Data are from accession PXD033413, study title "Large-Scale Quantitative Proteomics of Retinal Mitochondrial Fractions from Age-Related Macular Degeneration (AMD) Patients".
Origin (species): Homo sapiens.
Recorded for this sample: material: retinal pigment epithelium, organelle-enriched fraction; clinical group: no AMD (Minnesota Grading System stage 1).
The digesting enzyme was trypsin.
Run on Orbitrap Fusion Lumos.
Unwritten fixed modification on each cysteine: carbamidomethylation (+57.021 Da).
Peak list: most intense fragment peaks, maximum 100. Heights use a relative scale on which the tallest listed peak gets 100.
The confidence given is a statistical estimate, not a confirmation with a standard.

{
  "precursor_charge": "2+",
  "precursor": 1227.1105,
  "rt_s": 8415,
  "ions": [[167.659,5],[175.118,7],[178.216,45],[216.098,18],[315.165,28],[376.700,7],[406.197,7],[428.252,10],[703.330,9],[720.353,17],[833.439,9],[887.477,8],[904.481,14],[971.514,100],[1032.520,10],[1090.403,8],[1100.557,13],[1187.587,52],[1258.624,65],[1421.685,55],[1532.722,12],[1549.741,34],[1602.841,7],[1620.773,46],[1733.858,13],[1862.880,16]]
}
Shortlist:
1. TNVLYELAQYASEPSEQELLR: 0.99
PTMs: none
Calculated monoisotopic mass: 2452.2122 Da
Precursor mass error: -2.3 ppm
Explained intensity: 84%
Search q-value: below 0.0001
Protein: NADPH--cytochrome P450 reductase (POR, P16435)
Organism: Homo sapiens
Precursor neutral mass: 2452.206 Da
Residues whose order the peaks leave open: T1-N2, Y5-E6, P14-L20
Explained peaks: 175.12 [y1]; 971.51 [y8]; 1100.56 [y9]; 1187.59 [y10]; 1258.62 [y11]; 1421.69 [y12]; 1549.74 [y13]; 1620.77 [y14]; 1733.86 [y15]; 216.10 [b2]; 315.17 [b3]; 428.25 [b4]; 720.35 [b6]; 833.44 [b7]; 904.48 [b8]; 1032.52 [b9]; 1532.72 [y13-17]; 703.33 [b6-17]; 406.20 [int LYE]